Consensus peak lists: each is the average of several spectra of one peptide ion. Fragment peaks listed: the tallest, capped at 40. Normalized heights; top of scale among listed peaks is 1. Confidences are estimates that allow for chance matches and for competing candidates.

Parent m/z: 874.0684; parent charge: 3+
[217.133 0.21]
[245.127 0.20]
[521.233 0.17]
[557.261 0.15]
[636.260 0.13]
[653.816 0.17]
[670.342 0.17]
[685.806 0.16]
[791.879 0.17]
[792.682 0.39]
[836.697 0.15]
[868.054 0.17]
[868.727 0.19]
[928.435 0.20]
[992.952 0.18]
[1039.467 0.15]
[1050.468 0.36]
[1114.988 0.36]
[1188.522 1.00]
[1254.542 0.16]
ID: LMFEDEC(+57.02)ILVDEQDNVIGHESK
Certainty: fairly confident
Modified residues: carbamidomethylation on C7; Chemical formula: C111H174N28O41S2; Explained intensity: 83%; Backbone bonds with an ion: 9 of 21
Fragment matches: {"y5": 557.261, "y6 +I": 670.342, "y12++": 685.806, "y14++ +LV": 791.879, "y16++ +C(+57.02)I": 928.435, "y17++ +E": 992.952, "y18++ +D": 1050.468, "y19++ +E": 1114.988, "y20++ +F": 1188.522, "y20+++": 792.682, "b2 +LM": 245.127, "b4 +FE": 521.233, "b5 +D": 636.260, "a2": 217.133, "parent-H2O+++": 868.054}

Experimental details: Origin (species): Zea mays. How were the ions fragmented? By CID.